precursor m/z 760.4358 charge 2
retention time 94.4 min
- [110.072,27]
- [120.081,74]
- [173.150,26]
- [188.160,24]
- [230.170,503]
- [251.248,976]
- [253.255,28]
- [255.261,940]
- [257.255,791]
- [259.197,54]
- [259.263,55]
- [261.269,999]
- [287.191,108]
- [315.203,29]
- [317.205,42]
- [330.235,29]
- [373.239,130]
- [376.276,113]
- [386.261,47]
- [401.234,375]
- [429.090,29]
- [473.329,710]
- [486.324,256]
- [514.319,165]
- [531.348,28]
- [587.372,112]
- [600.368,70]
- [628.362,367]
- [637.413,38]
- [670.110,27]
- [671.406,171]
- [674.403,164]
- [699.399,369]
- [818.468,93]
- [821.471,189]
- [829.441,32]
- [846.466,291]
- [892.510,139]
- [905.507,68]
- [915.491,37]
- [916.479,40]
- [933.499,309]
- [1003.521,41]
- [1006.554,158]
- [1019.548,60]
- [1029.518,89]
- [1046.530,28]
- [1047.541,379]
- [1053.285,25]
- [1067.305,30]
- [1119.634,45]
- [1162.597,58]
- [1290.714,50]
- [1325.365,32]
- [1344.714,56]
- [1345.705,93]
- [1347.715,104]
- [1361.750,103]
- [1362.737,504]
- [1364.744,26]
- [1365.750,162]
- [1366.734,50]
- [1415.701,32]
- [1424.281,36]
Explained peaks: 376.28 -> y1 +K(tmt); 473.33 -> y2 +P; 587.37 -> y3 +N; 674.40 -> y4 +S; 821.47 -> y5 +F; 892.51 -> y6 +A; 1006.55 -> y7 +N; 1119.63 -> y8 +I; 287.19 -> b1 +(tmt)-G; 401.23 -> b2 +N; 514.32 -> b3 +I; 628.36 -> b4 +N; 699.40 -> b5 +A; 846.47 -> b6 +F; 933.50 -> b7 +S; 1047.54 -> b8 +N; 829.44 -> b6-NH3; 915.49 -> b7-H2O; 916.48 -> b7-NH3; 259.20 -> a1; 373.24 -> a2; 486.32 -> a3; 600.37 -> a4; 671.41 -> a5; 818.47 -> a6; 905.51 -> a7; 1019.55 -> a8; 120.08 -> imm F; 230.17 -> cleaved tag
Proposed peptide: (tmt)-GNINAFSNPK(tmt)
Match probability: 0.99
PTMs: a TMT 6/10/11-plex tag on the N-terminus and a TMT 6/10/11-plex tag on K10; Backbone bonds with an ion: 9 of 9; Protein: IF rod domain-containing protein (MGAL_10B045472, A0A8B6FYZ0); Species: Mytilus galloprovincialis; Precursor neutral mass: 1518.857 Da

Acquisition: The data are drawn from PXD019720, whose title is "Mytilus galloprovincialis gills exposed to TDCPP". Derived from Mytilus galloprovincialis. Conditions of this sample: run type: fraction series; material: gills; mixed conditions: control, solvent control (acetone) and TDCPP 10 µg/L at 7 and 28 days; extract: high pH reversed-phase peptide fraction; fraction: fraction 7. The proteins underwent trypsin digestion. Acquisition instrument: LTQ Orbitrap Elite.